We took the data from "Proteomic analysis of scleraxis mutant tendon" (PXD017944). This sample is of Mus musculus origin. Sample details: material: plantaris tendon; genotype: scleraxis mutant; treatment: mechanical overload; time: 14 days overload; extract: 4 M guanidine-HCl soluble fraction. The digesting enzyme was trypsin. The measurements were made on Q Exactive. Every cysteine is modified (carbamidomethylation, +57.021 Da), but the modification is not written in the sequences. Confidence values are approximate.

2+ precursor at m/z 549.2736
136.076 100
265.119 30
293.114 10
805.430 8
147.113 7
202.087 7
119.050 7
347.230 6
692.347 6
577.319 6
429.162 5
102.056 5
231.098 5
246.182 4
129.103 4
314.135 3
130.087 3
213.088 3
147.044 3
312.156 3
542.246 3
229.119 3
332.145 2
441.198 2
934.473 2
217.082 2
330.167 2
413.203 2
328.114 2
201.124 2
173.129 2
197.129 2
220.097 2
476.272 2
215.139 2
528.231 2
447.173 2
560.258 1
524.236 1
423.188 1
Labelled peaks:
136.08  immonium Y
265.12  a2
293.11  b2
805.43  y7
147.11  y1
347.23  y3
692.35  y6
577.32  y5
102.06  immonium E
231.10  internal TE
246.18  y2
129.10  y1-18
314.14  internal TET-18
130.09  y1-17
213.09  internal TE-18
312.16  internal LDT-18
229.12  internal LD
332.15  internal TET
934.47  y8
217.08  internal DT
330.17  internal LDT
201.12  internal TV
173.13  internal TV-28
476.27  y4
447.17  internal DTET
ID: YELDTETVK (firm, 99%)
Mods: none
Calculated monoisotopic mass: 1096.5288 Da
Precursor error: +3.5 ppm
Bond coverage: 8 of 8
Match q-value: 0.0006
Neutral mass: 1096.533 Da